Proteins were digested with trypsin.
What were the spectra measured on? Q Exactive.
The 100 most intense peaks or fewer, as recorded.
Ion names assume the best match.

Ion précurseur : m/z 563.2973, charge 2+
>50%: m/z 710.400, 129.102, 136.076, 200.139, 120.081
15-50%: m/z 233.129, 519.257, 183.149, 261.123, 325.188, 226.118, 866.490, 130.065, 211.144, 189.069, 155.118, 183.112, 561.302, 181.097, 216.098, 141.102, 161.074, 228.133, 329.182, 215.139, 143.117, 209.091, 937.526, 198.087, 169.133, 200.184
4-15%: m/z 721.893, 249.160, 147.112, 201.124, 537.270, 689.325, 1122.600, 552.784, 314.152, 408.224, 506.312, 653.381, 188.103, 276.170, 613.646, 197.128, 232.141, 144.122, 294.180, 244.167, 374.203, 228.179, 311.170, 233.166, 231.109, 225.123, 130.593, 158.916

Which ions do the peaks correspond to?
710.40: y6; 120.08: immonium F; 866.49: y8; 189.07: b2; 161.07: a2; 937.53: y9; 506.31: y4; 653.38: y5

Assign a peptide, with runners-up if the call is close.
GMAGVGFFALR
ID confidence: high, 99%